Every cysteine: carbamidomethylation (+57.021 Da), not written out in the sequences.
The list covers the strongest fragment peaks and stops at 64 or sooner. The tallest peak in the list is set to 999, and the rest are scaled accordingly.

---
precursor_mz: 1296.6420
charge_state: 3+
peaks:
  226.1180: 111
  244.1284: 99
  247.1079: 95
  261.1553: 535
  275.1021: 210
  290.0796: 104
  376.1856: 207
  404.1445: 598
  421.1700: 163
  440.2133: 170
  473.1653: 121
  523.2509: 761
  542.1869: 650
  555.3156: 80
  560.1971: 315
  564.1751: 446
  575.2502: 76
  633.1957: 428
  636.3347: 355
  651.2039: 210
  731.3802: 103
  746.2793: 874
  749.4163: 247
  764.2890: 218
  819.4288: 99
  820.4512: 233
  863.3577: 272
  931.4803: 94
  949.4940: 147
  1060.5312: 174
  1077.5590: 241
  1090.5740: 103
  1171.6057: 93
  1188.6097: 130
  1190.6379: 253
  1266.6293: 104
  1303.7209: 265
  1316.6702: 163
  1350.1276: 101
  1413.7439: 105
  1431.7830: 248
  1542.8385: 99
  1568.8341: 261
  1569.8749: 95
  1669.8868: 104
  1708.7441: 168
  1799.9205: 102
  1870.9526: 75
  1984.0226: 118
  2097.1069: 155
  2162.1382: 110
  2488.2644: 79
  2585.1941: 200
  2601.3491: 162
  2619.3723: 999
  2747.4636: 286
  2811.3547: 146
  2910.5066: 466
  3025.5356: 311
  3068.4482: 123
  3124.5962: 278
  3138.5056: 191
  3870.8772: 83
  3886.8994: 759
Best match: (pyro)-QYECSIVDYKPNLDLLEQQHQLIQEALIFDNK (prob. 0.99)
Formula: C174H267N43O56S
Calculated monoisotopic mass: 3886.9088 Da
Backbone bonds with an ion: 22 of 31
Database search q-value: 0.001
Neutral mass: 3886.904 Da
Annotation: 261.1553 (y_2); 376.1856 (y_3); 523.2509 (y_4); 636.3347 (y_5); 749.4163 (y_6); 820.4512 (y_7); 949.4940 (y_8); 1077.5590 (y_9); 1190.6379 (y_10); 1303.7209 (y_11); 1431.7830 (y_12); 1568.8341 (y_13); 1090.5740 (y_18(2+)); 2619.3723 (y_22); 2747.4636 (y_23); 2910.5066 (y_24); 3025.5356 (y_25); 3124.5962 (y_26); 275.1021 (b_2); 404.1445 (b_3); 564.1751 (b_4); 651.2039 (b_5); 764.2890 (b_6); 863.3577 (b_7); 1708.7441 (b_14); 2585.1941 (b_21); 2811.3547 (b_23); 3068.4482 (b_25); 244.1284 (y_2-NH3); 931.4803 (y_8-H2O); 1060.5312 (y_9-NH3); 2162.1382 (y_18-H2O); 2601.3491 (y_22-H2O); 633.1957 (b_5-H2O); 746.2793 (b_6-H2O); 247.1079 (a_2); 290.0796 (int(EC)); 440.2133 (int(PNLD))

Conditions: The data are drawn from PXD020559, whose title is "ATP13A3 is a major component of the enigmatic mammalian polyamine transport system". The origin of the sample is Cricetulus griseus. The study asks why mutant Chinese hamster ovary cells (CHO-MG) take up less polyamine and resist the polyamine synthesis inhibitor MGBG. Label-free membrane proteomics compared four biological replicates each of wild-type CHO and CHO-MG cells, alongside genome sequencing and knockdown or complementation of ATP13A3. The proteins underwent trypsin digestion. The instrument used was Q Exactive HF. Peaks come from MaxQuant's processed lists, in which most multiply charged fragments are given as 1+.